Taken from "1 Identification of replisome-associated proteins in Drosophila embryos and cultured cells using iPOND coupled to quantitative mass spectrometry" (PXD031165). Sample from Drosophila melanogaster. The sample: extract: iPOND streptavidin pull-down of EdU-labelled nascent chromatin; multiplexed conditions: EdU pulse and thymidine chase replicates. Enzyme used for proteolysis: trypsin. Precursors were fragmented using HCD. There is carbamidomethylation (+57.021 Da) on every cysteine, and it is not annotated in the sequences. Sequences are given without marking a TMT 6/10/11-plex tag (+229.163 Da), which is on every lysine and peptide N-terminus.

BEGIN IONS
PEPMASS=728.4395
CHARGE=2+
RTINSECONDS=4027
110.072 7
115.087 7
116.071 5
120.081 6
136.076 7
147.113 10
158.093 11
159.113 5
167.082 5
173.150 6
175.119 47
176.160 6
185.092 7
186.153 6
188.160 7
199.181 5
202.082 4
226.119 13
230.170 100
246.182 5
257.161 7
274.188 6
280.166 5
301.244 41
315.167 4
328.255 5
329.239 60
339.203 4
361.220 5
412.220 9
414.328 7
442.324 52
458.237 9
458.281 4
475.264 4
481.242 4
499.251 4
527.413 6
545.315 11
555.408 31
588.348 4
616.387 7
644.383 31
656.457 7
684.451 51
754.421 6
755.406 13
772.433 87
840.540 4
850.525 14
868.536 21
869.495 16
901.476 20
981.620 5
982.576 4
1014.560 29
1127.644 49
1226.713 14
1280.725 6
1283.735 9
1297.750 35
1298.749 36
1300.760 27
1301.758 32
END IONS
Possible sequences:
1. VLIEPSINSVR 99%
PTMs: only the fixed ones; Formula: C62[13C]4H115N16[15N]O19; Calculated mass: 1454.8660 Da; Mass error: -1.0 ppm; Protein: Actin-related protein 2/3 complex subunit 4 (Arpc4, Q9VMH2); Order not shown by the fragments: P5-S6
Assignments: {"175.119": "y1", "274.188": "y2", "361.220": "y3", "475.264": "y4", "588.348": "y5", "772.433": "y7", "901.476": "y8", "1014.560": "y9", "1127.644": "y10", "329.239": "b1", "442.324": "b2", "555.408": "b3", "684.451": "b4", "868.536": "b6", "981.620": "b7", "158.093": "y1-NH3", "257.161": "y2-NH3", "458.237": "y4-NH3", "754.421": "y7-H2O", "755.406": "y7-NH3", "850.525": "b6-H2O", "301.244": "a1", "414.328": "a2", "527.413": "a3", "656.457": "a4", "840.540": "a6", "167.082": "int PS-H2O", "185.092": "int PS", "202.082": "int NS", "315.167": "int SIN", "412.220": "int PSIN", "499.251": "int PSINS", "230.170": "intact tag"}